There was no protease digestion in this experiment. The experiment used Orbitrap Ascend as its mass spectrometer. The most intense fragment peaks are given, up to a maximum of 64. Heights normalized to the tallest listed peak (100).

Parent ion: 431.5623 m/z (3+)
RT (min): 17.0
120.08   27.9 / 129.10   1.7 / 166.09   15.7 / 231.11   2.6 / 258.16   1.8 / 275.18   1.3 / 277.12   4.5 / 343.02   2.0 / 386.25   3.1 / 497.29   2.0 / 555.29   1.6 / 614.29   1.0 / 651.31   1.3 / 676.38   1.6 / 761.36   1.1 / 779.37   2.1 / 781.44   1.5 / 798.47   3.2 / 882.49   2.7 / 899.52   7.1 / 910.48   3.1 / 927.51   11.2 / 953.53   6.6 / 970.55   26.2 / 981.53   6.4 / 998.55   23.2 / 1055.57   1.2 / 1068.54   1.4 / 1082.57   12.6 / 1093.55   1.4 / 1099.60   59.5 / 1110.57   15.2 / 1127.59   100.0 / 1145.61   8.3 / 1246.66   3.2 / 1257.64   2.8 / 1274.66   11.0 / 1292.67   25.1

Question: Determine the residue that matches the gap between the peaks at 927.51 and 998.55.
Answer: The difference is 71.04, which corresponds to alanine (A), residue mass 71.04.

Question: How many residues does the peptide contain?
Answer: Residues: 10.

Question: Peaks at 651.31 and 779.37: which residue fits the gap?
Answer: The two peaks differ by 128.06; this matches glutamine (Q), residue mass 128.06.

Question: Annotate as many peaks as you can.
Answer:
m/z 120.08: Imm-F
m/z 166.09: y1
m/z 258.16: b2
m/z 277.12: y2-H2O
m/z 386.25: b3
m/z 497.29: b4-NH3
m/z 555.29: b9-H2O++
m/z 651.31: y5
m/z 761.36: y6-H2O
m/z 779.37: y6
m/z 781.44: b6-NH3
m/z 798.47: b6
m/z 899.52: a7
m/z 910.48: b7-NH3
m/z 927.51: b7
m/z 970.55: a8
m/z 981.53: b8-NH3
m/z 998.55: b8
m/z 1099.60: a9
m/z 1110.57: b9-NH3
m/z 1127.59: b9
m/z 1292.67: parent

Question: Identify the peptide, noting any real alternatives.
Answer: RTKQQREAEF
How sure: very high

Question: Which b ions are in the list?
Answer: b2, b3, b6, b7, b8 and b9.

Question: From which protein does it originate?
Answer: Signal peptidase complex subunit 2 (SPCS2, Q15005), residues 180 to 189.